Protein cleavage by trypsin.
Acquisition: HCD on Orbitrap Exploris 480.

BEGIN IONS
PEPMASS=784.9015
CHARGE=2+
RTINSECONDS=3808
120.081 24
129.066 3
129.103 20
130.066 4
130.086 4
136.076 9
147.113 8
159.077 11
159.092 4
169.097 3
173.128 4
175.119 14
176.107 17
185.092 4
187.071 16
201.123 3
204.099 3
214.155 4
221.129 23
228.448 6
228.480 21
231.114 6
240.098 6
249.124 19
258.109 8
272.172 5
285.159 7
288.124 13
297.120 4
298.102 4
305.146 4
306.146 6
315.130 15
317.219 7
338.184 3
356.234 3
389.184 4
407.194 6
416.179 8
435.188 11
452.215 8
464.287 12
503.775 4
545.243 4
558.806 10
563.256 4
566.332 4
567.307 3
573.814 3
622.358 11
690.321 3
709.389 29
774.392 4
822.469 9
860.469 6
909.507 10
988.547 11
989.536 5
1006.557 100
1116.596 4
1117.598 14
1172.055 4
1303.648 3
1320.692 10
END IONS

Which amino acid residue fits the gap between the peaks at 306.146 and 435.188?
Here the gap is 129.042, a match for glutamate (E) with its residue mass of 129.043.

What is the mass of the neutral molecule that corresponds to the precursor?
It comes to 1567.788 Da, via (m/z − 1.00728) × 2.

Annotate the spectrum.
120.08 [immonium F]; 129.10 [y1-H2O]; 130.09 [y1-NH3]; 147.11 [y1]; 159.08 [internal-TG]; 173.13 [internal-SI-CO]; 185.09 [internal-PS]; 187.07 [internal-GE]; 201.12 [internal-SI]; 221.13 [a2]; 231.11 [b2-H2O]; 240.10 [internal-EQ-H2O]; 249.12 [b2]; 258.11 [internal-EQ]; 297.12 [internal-GEQ-H2O]; 306.15 [b3]; 315.13 [internal-GEQ]; 317.22 [y3]; 407.19 [a4]; 416.18 [internal-TGEQ]; 435.19 [b4]; 464.29 [y4]; 545.24 [b5-H2O]; 558.81 [y11-H2O++]; 563.26 [b5]; 622.36 [y6]; 709.39 [y7]; 822.47 [y8]; 909.51 [y9]; 988.55 [y10-H2O]; 989.54 [y10-NH3]; 1006.56 [y10]; 1116.60 [y11-H2O]; 1117.60 [y11-NH3]; 1303.65 [y13-NH3]; 1320.69 [y13]

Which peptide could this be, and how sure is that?
FTGEQPSISGTFGLK
Confidence: 99%